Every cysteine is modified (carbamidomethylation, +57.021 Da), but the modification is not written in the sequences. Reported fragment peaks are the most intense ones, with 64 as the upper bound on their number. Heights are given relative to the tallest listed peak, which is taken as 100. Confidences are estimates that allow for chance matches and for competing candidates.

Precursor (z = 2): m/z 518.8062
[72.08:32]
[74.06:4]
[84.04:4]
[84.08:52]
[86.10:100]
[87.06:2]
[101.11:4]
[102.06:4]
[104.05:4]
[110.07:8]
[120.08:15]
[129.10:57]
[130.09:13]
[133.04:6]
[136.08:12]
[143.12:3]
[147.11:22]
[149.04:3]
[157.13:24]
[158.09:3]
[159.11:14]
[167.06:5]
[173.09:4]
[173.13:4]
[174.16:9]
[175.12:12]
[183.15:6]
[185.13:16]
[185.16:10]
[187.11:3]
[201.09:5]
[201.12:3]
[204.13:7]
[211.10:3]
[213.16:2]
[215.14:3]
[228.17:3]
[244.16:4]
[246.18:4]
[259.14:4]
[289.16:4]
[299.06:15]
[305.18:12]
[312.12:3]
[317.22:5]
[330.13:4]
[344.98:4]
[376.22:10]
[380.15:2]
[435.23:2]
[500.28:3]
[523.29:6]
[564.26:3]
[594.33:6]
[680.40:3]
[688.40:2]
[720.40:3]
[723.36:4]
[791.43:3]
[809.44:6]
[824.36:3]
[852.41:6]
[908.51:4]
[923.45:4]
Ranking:
  KVESYLAVK (99%)
Chemical formula: C48H81N11O14
Stretches of unproven order: S4-L6
Fragment matches: V immonium 72.08; E-H2O immonium 84.04; K-NH3 immonium 84.08; L/I immonium 86.10; a1+ 101.11; E immonium 102.06; y1-H2O+ 129.10; y1-NH3+ 130.09; Y immonium 136.08; y1+ 147.11; b2+ 228.17; y2+ 246.18; y3+ 317.22; internal-ESY 380.15; internal-SYLA 435.23; y6+ 680.40; b6+ 720.40; b7+ 791.43; y7+ 809.44; y8+ 908.51

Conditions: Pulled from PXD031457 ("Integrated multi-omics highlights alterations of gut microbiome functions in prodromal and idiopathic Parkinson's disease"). Multi-omics study (metagenomics, metatranscriptomics, metabolomics and metaproteomics) of fecal microbiomes from people with Parkinson's disease, people with idiopathic REM sleep behaviour disorder (a prodrome of Parkinson's disease) and healthy controls. These runs are label-free metaproteomics of stool samples, aimed at functional differences of the gut microbiome between the groups. Protease for the digest: trypsin. Note that the instrument was Q Exactive HF.